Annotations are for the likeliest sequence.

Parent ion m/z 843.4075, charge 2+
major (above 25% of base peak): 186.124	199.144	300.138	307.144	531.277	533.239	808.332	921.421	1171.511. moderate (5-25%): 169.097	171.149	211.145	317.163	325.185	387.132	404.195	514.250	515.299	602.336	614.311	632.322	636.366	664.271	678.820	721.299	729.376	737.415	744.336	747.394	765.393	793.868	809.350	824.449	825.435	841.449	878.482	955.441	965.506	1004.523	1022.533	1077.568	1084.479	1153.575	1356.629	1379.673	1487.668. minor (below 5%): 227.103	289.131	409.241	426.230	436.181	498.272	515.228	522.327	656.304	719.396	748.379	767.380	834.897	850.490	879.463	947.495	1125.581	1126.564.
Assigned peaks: 307.144 (y2 +C(+57.02)K); 436.181 (y3 +E); 533.239 (y4 +P); 664.271 (y5 +M); 721.299 (y6 +G); 808.332 (y7 +S); 921.421 (y8 +L); 1084.479 (y9 +Y); 1171.511 (y10 +S); 1356.629 (y11 +K(+57.02)); 678.820 (y11^2+); 1487.668 (y12 +M); 744.336 (y12^2+); 793.868 (y13^2+ +V); 199.144 (b2 +VV); 515.299 (b4 +MK(+57.02)); 602.336 (b5 +S); 765.393 (b6 +Y); 878.482 (b7 +L); 965.506 (b8 +S); 1022.533 (b9 +G); 1153.575 (b10 +M); 1379.673 (b12 +PE); 289.131 (y2-H2O); 515.228 (y4-H2O); 498.272 (b4-NH3); 747.394 (b6-H2O); 748.379 (b6-NH3); 947.495 (b8-H2O); 1004.523 (b9-H2O); 171.149 (a2); 850.490 (a7); 1125.581 (a10); 834.897 (prec-NH3^2+); 227.103 (int(PE)); 317.163 (int(MK(+57.02))); 387.132 (int(PEC(+57.02))); 404.195 (int(MK(+57.02)S))
Candidate: VVMK(+57.02)SYLSGMPEC(+57.02)K
P(correct): 0.90
Modifications: carbamidomethylation on K4 and carbamidomethylation on C13
Formula: C72H120N18O22S3
Backbone bonds with an ion: 12 of 13
Protein match: AP-2 complex subunit mu (Ap2m1, P84092)
Protein positions: 200-213
Order not shown by the fragments: C13-K14

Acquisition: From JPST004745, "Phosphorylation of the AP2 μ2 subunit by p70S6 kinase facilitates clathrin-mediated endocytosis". The analysed material came from Rattus rattus. The study asks whether p70S6 kinase phosphorylates the μ2 subunit (Ap2m1) of the endocytic adaptor complex AP2. The sample: treatment: p70S6 kinase inhibitor. The proteins were cleaved with trypsin. Data were collected with HCD fragmentation on LTQ Orbitrap Elite.